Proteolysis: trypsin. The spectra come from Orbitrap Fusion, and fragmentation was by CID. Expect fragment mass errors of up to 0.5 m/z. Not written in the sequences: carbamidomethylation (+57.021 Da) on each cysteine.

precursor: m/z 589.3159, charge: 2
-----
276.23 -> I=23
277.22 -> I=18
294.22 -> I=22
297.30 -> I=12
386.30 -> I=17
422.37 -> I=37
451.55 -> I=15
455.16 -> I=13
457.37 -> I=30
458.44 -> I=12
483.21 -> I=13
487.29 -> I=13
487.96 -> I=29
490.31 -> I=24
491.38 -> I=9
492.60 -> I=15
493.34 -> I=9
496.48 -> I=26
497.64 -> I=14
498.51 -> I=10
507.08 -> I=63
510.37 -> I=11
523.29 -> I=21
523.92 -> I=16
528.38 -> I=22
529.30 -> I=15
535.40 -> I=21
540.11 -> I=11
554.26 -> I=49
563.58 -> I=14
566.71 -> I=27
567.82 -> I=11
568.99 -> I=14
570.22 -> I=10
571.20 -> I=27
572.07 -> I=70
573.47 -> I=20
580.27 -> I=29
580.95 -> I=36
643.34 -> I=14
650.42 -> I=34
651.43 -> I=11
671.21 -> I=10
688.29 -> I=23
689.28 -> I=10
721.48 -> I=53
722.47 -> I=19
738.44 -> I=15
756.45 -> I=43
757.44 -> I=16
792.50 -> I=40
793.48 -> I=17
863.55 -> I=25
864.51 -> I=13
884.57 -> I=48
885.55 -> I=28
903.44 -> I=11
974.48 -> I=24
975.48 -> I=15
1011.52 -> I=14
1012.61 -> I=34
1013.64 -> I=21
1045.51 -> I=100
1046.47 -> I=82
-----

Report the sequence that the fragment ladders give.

The precursor, m/z 589.3159 with charge state 2+, has neutral mass 1176.617 Da.

The y-ion series, read from the C-terminus, with a start of 19.018 (water plus a proton):
y2 294.22: +275.20 = a gap that fits C(+57.02) + D, or F + K/Q, or K/Q + M(+15.99) (order open)
y3 422.37: +128.15 = K/Q
y4 535.40: +113.03 = L/I
y5 650.42: +115.02 = D
y6 721.48: +71.06 = A
y7 792.50: +71.02 = A
y8 863.55: +71.05 = A
The gap from the last y ion to the whole peptide (MH+) is 314.07, which corresponds to a gap that fits K/Q + W (order open)

b series, N-terminal end first, starting from the mass of a proton (1.007):
b ion 386.30: +385.29 = a gap, left open
b ion 457.37: +71.07 = A
b ion 528.38: +71.01 = A
b ion 643.34: +114.96 = D
b ion 756.45: +113.11 = L/I
b ion 884.57: +128.12 = K/Q
b ion 1012.61: +128.04 = K/Q
Step from the final b ion to the whole peptide (MH+ - H2O): 147.00 = F

Combined: <314.07>AAADL(K/Q)(K/Q)F. These steps give only the mass of each gap. Mass does not tell L from I, so L stands for either.

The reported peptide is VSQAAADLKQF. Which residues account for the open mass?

314.07: VSQ, 314.159 by calculation
Calculated mass 1176.614 Da; observed 1176.617 Da.

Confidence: 0.99
Fragment assignments:
| m/z | ion |
|---|---|
| 276.23 | y2-H2O |
| 294.22 | y2 |
| 297.30 | b3-H2O |
| 386.30 | b4 |
| 422.37 | y3 |
| 457.37 | b5 |
| 458.44 | b5+i |
| 496.48 | y9²⁺ |
| 507.08 | b10²⁺ |
| 510.37 | b6-H2O |
| 528.38 | b6 |
| 535.40 | y4 |
| 643.34 | b7 |
| 650.42 | y5 |
| 651.43 | y5+i |
| 721.48 | y6 |
| 722.47 | y6+i |
| 738.44 | b8-H2O |
| 756.45 | b8 |
| 757.44 | b8+i |
| 792.50 | y7 |
| 793.48 | y7+i |
| 863.55 | y8 |
| 864.51 | y8+i |
| 884.57 | b9 |
| 885.55 | b9+i |
| 1012.61 | b10 |
| 1013.64 | b10+i |